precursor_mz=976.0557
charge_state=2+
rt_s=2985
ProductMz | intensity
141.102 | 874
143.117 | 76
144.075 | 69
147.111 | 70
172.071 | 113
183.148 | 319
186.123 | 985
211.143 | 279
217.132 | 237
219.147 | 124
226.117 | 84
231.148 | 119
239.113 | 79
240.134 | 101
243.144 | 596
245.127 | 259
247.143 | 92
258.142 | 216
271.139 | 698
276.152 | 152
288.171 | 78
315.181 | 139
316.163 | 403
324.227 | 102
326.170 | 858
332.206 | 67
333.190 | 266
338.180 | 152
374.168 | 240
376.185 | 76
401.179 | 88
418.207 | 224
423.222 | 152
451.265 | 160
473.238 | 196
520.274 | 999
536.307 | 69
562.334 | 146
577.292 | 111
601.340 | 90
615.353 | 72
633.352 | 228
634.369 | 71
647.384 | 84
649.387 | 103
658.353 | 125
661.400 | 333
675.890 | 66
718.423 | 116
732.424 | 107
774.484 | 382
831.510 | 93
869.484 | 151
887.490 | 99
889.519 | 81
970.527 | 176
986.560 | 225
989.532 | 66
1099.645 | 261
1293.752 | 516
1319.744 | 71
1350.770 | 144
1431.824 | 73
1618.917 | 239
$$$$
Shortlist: {"[+57.0215]-KFPLDPLITHVLPFEK": 0.80, "K[+57.0215]FPLDPLITHVLPFEK": 0.05}
Fragment annotation for the first candidate: {"y1": 147.11, "b1": 186.12, "y2-18": 258.14, "y2": 276.15, "b2-18": 315.18, "b2-17": 316.16, "int(PLI)": 324.23, "int(PLD)": 326.17, "b2": 333.19, "int(THV)": 338.18, "int(PFE)": 374.17, "y3": 423.22, "int(ITHV)": 451.27, "int(FPLD)": 473.24, "y4": 520.27, "int(PLDPL)": 536.31, "int(PLITH)": 562.33, "b10-18^2": 601.34, "y5-18": 615.35, "y5": 633.35, "y11^2": 647.38, "int(PLDPLI)": 649.39, "b5": 658.35, "int(PLITHV)": 661.40, "y6": 732.42, "y7": 869.48, "y8": 970.53, "y11": 1293.75, "b12": 1431.82, "y14": 1618.92}

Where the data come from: Protease used: trypsin. Ions fragmented via HCD.